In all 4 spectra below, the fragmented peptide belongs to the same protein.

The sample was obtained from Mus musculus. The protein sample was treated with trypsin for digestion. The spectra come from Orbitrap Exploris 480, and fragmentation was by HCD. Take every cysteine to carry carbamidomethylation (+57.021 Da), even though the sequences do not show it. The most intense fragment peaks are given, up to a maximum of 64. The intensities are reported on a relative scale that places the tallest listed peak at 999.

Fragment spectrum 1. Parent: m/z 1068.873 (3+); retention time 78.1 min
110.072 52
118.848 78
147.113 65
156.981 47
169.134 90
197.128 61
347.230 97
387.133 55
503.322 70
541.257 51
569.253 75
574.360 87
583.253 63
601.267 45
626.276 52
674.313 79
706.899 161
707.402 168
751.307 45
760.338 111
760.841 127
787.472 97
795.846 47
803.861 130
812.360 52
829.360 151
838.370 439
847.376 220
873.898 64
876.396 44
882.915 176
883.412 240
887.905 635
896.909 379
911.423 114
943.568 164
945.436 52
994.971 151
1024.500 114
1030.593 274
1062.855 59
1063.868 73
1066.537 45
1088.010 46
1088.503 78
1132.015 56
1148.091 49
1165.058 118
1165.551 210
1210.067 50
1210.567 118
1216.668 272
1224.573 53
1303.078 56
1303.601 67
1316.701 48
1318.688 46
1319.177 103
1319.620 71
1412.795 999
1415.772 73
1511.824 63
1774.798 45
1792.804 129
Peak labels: 147.113 is y1 | 347.230 is y3 | 503.322 is y5 | 574.360 is y6 | 787.472 is y8 | 943.568 is y10 | 1030.593 is y11 | 1216.668 is y12 | 1412.795 is y14 | 706.899 is y14++ | 1318.688 is y26++ | 569.253 is b5 | 626.276 is b6 | 812.360 is b7 | 911.423 is b8 | 1024.500 is b9 | 541.257 is b10++ | 1210.567 is b11 | 674.313 is b12++ | 760.338 is b14++ | 803.861 is b15++ | 847.376 is b16++ | 1792.804 is b17 | 896.909 is b17++ | 945.436 is b18++ | 994.971 is b19++ | 1088.010 is b20++ | 838.370 is b16-H2O++ | 1774.798 is b17-H2O | 887.905 is b17-H2O++ | 1062.855 is precursor-H2O+++ | 169.134 is internal VP-CO | 197.128 is internal VP | 110.072 is imm(H) | 707.402 is y14++ M+1 | 760.841 is b14++ M+1 | 1088.503 is b20++ M+1
Putative peptide: ALSCHGWVLGEHGDSSVPVWSGVNVAGVSLK [0.99]

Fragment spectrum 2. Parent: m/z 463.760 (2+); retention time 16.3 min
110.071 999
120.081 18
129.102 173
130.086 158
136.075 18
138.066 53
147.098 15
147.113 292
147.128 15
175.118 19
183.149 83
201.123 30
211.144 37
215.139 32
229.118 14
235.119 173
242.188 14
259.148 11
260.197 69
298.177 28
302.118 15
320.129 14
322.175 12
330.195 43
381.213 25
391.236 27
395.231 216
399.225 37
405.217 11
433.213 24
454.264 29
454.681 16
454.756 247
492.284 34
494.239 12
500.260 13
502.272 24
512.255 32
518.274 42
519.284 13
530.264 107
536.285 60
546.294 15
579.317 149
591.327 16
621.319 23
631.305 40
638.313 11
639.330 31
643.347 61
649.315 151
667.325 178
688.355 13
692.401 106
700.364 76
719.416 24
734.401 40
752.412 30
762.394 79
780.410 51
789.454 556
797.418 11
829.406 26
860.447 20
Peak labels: 147.113 is y1 | 260.197 is y2 | 391.236 is y3 | 492.284 is y4 | 579.317 is y5 | 692.401 is y6 | 789.454 is y7 | 395.231 is y7++ | 235.119 is b2 | 536.285 is b5 | 667.325 is b6 | 780.410 is b7 | 129.102 is y1-H2O | 130.086 is y1-NH3 | 242.188 is y2-H2O | 330.195 is b3-H2O | 518.274 is b5-H2O | 649.315 is b6-H2O | 762.394 is b7-H2O | 639.330 is a6 | 752.412 is a7 | 454.756 is precursor-H2O++ | 183.149 is internal PI-CO | 201.123 is internal IS | 211.144 is internal PI | 298.177 is internal PIS | 302.118 is internal STM-H2O | 320.129 is internal STM | 399.225 is internal PIST | 433.213 is internal ISTM | 530.264 is internal PISTM | 643.347 is internal PISTMI | 110.071 is imm(H)
Putative peptide: HPISTMIK [0.99]

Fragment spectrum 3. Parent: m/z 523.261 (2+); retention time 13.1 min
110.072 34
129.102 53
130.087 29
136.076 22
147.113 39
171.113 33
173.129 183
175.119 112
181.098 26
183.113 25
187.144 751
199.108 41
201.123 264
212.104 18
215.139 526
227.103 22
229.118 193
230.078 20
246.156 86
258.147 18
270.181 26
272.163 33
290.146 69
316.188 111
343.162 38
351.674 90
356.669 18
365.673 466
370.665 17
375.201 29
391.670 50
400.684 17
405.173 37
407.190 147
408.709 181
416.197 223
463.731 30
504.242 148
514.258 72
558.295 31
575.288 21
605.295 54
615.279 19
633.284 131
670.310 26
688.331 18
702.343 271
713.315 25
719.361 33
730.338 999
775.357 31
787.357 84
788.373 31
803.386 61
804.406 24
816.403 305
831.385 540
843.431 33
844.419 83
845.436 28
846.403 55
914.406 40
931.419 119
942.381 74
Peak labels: 175.119 is y1 | 246.156 is y2 | 375.201 is y3 | 504.242 is y4 | 633.284 is y5 | 730.338 is y6 | 365.673 is y6++ | 831.385 is y7 | 416.197 is y7++ | 215.139 is b2 | 316.188 is b3 | 615.279 is y5-H2O | 713.315 is y6-NH3 | 356.669 is y6-H2O++ | 407.190 is y7-H2O++ | 463.731 is y8-H2O++ | 187.144 is a2 | 514.258 is precursor-H2O++ | 171.113 is internal TP-CO | 181.098 is internal TP-H2O | 199.108 is internal TP | 227.103 is internal PE
Putative peptide: TLTPEEEAR [0.99]

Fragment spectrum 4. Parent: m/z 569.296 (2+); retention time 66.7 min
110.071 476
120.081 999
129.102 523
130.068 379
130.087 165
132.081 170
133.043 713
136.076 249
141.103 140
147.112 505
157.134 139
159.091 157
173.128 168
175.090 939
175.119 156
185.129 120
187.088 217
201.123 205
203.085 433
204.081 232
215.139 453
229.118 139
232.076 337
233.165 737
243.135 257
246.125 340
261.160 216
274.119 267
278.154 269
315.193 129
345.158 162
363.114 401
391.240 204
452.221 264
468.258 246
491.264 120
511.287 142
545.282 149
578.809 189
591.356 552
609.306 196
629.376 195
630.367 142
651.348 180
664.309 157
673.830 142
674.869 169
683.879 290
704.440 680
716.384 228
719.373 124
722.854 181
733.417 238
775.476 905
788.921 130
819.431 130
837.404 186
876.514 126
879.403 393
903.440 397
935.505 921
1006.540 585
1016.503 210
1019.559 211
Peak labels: 147.112 is y1 | 278.154 is y2 | 391.240 is y3 | 591.356 is y5 | 704.440 is y6 | 775.476 is y7 | 935.505 is y8 | 468.258 is y8++ | 1006.540 is y9 | 203.085 is b2 | 363.114 is b3 | 129.102 is y1-H2O | 130.087 is y1-NH3 | 175.090 is a2 | 345.158 is internal CAI | 133.043 is imm(C(cam))
Putative peptide: MACAISILMK [0.99]

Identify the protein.
L-lactate dehydrogenase A chain (Ldha, P06151).

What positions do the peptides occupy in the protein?
MACAISILMK (33-42), ALSCHGWVLGEHGDSSVPVWSGVNVAGVSLK (182-212), HPISTMIK (271-278), TLTPEEEAR (307-315).

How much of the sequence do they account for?
The protein has 332 residues and they cover 58 of them (17%).